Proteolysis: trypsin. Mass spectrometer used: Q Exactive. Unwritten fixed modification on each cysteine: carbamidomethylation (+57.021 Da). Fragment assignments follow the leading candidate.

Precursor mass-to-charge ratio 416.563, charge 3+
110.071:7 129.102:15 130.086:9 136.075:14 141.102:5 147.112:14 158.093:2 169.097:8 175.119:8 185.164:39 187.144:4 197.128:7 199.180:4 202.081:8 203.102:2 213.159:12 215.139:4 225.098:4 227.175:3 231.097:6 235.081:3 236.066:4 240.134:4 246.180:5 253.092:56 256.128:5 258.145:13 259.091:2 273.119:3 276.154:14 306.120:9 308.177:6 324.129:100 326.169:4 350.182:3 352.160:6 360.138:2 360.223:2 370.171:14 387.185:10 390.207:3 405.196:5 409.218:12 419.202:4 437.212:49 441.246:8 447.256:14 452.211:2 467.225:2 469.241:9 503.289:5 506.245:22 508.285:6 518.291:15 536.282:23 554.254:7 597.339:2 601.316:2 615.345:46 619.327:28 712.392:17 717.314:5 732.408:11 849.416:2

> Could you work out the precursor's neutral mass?
1246.667 Da, which is the difference m/z − 1.00728 multiplied by 3.

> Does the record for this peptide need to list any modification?
No modifications to list.

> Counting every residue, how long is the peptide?
A total of 12 residues.

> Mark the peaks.
y1 +K: 147.11
y2 +V: 246.18
y3 +N: 360.22
y4 +S: 447.26
y5 +A: 518.29
y6 +P: 615.35
y6²⁺: 308.18
y7 +P: 712.39
b2 +DH: 253.09
b3 +A: 324.13
b4 +I: 437.21
b5 +V: 536.28
y1-H2O: 129.10
y1-NH3: 130.09
y6-H2O: 597.34
b2-H2O: 235.08
b3-H2O: 306.12
b4-H2O: 419.20
a2: 225.10
a4: 409.22
a5: 508.29
internal-PA-CO: 141.10
internal-PA: 169.10
internal-IV-CO: 185.16
internal-VP: 197.13
internal-SN: 202.08
internal-IV: 213.16
internal-PAS: 256.13
internal-ASN: 273.12
internal-PASN: 370.17
internal-PPASN: 467.23
internal-PASNV: 469.24
Imm-H: 110.07

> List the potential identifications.
* DHAIVPPASNVK: 99%

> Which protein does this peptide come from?
Peroxiredoxin (HMPREF9195_00992, A0AA87NME5, Treponema medium), residues 182 to 193.

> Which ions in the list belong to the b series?
b2, b3, b4 and b5.

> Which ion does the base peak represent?
Ion b3 is the peak at m/z 324.129: the first 3 residues (DHA), charge 1+.